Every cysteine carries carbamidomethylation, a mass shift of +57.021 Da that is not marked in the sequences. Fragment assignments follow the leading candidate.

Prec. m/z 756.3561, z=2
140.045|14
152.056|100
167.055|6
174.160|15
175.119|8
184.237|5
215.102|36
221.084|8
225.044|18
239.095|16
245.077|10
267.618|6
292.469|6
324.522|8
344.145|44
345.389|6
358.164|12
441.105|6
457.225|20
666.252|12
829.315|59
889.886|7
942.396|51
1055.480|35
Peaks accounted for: {"y6": 829.315, "y7": 942.396, "b3": 344.145, "b2": 215.102, "y8": 1055.480, "b4": 457.225, "y5": 666.252, "internal DE": 245.077, "y1": 175.119}
Matches:
* VDEIIIYDESCR, 0.99
Molecular formula: C64H102N16O24S | Precursor error: +0.2 ppm | Explained intensity: 54% | Bond coverage: 7 of 11 | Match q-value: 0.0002 | Neutral mass: 1510.698 Da | Residues the ladder does not order: V1-D2, D8-C11

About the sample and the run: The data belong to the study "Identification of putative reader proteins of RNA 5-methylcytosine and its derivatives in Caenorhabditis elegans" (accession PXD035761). Biological source: Caenorhabditis elegans. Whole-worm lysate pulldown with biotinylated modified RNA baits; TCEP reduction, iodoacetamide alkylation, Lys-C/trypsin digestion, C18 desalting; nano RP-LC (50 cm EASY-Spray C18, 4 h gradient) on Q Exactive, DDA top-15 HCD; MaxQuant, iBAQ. Sample details: material: whole worm lysate, RNA bait pulldown; time: gravid adult; medium: NGM plates with E. coli HB101. Digestion protease: trypsin. MS instrument: Q Exactive. The peak lists were processed by MaxQuant, which moves fragments of known charge to their 1+ m/z.